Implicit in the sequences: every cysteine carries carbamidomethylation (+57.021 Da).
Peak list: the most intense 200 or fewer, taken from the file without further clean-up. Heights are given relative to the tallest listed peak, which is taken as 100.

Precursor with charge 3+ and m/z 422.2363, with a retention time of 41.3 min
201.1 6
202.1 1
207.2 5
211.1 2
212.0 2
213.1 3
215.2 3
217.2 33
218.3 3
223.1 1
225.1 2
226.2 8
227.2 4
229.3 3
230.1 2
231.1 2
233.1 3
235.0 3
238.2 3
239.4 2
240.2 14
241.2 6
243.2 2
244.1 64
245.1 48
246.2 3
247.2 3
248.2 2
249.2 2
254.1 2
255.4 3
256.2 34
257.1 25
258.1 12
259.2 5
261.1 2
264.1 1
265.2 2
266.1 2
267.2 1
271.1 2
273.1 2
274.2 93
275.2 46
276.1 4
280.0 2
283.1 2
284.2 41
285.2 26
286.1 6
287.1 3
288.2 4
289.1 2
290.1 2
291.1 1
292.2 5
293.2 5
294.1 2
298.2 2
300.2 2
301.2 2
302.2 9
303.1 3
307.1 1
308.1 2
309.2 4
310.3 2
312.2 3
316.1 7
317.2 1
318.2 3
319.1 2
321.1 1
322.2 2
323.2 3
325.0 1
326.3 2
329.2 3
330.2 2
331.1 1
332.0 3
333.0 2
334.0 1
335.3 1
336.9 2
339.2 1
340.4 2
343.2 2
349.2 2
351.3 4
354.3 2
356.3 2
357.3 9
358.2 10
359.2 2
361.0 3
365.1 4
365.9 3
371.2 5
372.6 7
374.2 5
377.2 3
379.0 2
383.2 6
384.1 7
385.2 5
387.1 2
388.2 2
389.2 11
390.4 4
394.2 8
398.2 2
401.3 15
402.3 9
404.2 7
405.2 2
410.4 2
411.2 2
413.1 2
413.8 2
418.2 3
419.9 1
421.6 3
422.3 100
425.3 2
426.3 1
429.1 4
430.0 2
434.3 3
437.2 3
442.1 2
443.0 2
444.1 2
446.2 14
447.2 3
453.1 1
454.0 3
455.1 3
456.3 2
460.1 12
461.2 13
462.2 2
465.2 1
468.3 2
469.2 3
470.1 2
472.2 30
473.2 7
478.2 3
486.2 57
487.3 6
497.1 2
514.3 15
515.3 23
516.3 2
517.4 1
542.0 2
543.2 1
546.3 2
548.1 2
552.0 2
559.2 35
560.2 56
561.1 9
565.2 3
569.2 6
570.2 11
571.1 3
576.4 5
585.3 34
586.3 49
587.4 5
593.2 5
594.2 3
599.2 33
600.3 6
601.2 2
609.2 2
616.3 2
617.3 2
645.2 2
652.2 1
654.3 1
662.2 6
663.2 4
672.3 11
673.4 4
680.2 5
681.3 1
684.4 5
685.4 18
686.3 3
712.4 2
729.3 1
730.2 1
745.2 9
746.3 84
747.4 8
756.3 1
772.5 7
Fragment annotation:
  226.2 y2-H2O
  244.1 y2
  274.2 b2-H2O
  292.2 b2
  357.3 y3
  389.2 b3
  390.4 b3 13C
  446.2 b4
  447.2 b4 13C
  472.2 y4
  473.2 y4 13C
  560.2 b10++
  585.3 y5
  672.3 y6
  673.4 y6 13C
Peptide: KYPGFSIDIPK, firm, 99%
Mods: none | Molecular formula: C61H93N13O16 | Theoretical neutral mass: 1263.6863 Da | Precursor error: +0.6 ppm | Explained intensity: 22% | Protein match: Minor teichoic acid biosynthesis protein GgaB (ggaB, P46918) | Position in protein: 416-426 | Taxon: Bacillus subtilis

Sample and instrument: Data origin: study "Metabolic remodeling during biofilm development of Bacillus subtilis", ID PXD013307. Species sampled: Bacillus subtilis subsp. subtilis NCIB 3610 = ATCC 6051 = DSM 10. Protein digestion was performed with trypsin. Note that fragmentation was by HCD. Expect fragment mass errors of up to 0.5 m/z.